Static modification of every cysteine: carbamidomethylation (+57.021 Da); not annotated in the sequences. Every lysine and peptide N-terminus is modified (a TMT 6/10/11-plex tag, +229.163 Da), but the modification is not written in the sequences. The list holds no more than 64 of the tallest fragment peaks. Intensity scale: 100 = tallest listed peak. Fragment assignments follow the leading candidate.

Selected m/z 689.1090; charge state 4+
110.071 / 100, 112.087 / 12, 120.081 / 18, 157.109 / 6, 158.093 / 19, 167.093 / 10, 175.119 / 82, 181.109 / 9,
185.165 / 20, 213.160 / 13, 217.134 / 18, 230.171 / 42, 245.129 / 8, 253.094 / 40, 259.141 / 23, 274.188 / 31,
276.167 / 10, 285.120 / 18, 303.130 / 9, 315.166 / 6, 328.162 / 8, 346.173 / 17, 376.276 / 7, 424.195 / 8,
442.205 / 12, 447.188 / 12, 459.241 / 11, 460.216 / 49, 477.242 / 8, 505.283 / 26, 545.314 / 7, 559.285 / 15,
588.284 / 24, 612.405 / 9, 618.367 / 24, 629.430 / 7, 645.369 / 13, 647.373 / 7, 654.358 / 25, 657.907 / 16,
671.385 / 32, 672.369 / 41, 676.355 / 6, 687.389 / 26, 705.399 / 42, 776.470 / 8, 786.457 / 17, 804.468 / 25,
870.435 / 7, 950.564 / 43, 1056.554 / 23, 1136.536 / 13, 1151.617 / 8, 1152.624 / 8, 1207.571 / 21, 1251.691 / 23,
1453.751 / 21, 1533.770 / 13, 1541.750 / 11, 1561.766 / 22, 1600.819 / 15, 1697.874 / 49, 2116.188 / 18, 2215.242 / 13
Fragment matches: 110.071 immonium H, 175.119 y1, 1697.874 y13, 950.564 y6, 230.171 whole tag, 705.399 b5, 253.094 int HD, 505.283 b3, 687.389 b5-H2O, 804.468 b6, 618.367 b4, 1056.554 b8, 1251.691 y9, 1453.751 y11, 158.093 y1-NH3, 217.134 int PF-CO, 120.081 immonium F, 786.457 b6-H2O, 1600.819 y12, 112.087 immonium R-NH3, 447.188 int DPFS, 612.405 y3-NH3, 245.129 int PF, 776.470 a6, 1152.624 y8, 629.430 y3, 157.109 y1-H2O
Interpretation: SSTISVHDPFSDVSDSSFPKR
Confidence: 0.99
Formula: C115[13C]8H191N29[15N]2O40
Bond coverage: 12 of 20
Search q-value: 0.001
Protein: AT-rich interactive domain-containing protein 1B (ARID1B, Q8NFD5)
Residues: 1301-1321
Stretches of unproven order: S1-T3, H7-D8, S11-D12, S14-D15, S16-F18, P19-K20

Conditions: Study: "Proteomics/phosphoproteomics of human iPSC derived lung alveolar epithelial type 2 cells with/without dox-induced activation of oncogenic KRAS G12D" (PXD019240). Species sampled: Homo sapiens. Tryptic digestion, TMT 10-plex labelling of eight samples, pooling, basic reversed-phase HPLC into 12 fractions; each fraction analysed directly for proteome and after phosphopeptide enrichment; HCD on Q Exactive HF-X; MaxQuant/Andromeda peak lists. The sample: strain: iPSC line with NKX2-1 GFP and SFTPC tdTomato reporters; material: iPSC-derived alveolar epithelial type 2 cells; genotype: doxycycline-inducible KRAS G12D in AAVS1; extract: whole proteome; tmt mix: doxycycline vs vehicle. For digestion, trypsin was used. Spectra from Q Exactive HF-X. Fragment m/z values are singly charged equivalents where a charge could be assigned, and as recorded otherwise.